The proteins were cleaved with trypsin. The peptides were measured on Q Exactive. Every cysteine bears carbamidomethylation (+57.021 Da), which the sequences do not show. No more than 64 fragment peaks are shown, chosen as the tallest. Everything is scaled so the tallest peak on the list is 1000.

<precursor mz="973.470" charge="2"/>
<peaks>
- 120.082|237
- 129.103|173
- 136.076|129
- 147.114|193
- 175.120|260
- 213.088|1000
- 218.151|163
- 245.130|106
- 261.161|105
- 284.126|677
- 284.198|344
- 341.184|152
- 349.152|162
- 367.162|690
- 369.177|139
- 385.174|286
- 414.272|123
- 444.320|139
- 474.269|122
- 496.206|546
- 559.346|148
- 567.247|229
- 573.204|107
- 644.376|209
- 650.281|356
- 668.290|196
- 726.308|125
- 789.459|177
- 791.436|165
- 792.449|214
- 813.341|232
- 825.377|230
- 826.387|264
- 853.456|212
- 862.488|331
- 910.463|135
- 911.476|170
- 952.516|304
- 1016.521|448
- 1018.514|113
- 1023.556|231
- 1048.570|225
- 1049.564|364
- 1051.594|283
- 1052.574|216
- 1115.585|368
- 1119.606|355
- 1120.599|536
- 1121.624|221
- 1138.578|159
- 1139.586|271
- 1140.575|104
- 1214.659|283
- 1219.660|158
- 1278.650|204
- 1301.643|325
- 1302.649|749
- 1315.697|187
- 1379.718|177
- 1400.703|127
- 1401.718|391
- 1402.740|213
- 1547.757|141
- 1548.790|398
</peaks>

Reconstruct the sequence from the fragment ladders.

Precursor record: m/z 973.470 | charge 2+ | neutral mass 1944.925 Da.

In the y series, reading runs from the C-terminus and begins at water plus a proton (19.018):
y1 147.114: +128.096 = K
y2 218.151: +71.037 = A
y4 444.320: +226.169 = perhaps L/I + L/I
y5 559.346: +115.026 = D
y7 853.456: +294.110 = a mass that would fit F + M(+15.99), or M + Y
y8 1016.521: +163.065 = Y
y9 1115.585: +99.064 = V
y10 1278.650: +163.065 = Y
Remaining mass between the last y ion and MH+: 667.28 = unidentified residues

Starting from a proton (1.007), the b series reads from the N-terminus:
b2 213.088: +212.081 = a mass that would fit D + P
b3 284.126: +71.038 = A
b5 496.206: +212.080 = a mass that would fit D + P
b6 567.247: +71.041 = A
b7 668.290: +101.043 = T

So far the sequence reads (212.081 Da)A(212.080 Da)ATYVY(294.110 Da)D(226.169 Da)AK, with masses in place of the unread parts.

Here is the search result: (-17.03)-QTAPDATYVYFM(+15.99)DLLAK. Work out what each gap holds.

(-17.03)-QT accounts for the 212.081 gap (calc. 212.080).
PD accounts for the 212.080 gap (calc. 212.080).
FM(+15.99) accounts for the 294.110 gap (calc. 294.104).
LL accounts for the 226.169 gap (calc. 226.168).
The whole peptide comes to 1944.918 Da, against 1944.925 measured.

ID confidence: 99%
Fragment assignments:
120.082 → Imm-F
129.103 → y1-H2O
136.076 → Imm-Y
147.114 → y1
213.088 → b2
218.151 → y2
284.126 → b3
385.174 → int(TAPD)
444.320 → y4
496.206 → b5
559.346 → y5
567.247 → b6
573.204 → int(YFM(+15.99)D)
650.281 → b7-H2O
668.290 → b7
789.459 → y7-CH4SO
813.341 → b8-H2O
853.456 → y7
952.516 → y8-CH4SO
1016.521 → y8
1051.594 → y9-CH4SO
1115.585 → y9
1214.659 → y10-CH4SO
1278.650 → y10
1315.697 → y11-CH4SO
1379.718 → y11
1547.757 → y13-H2O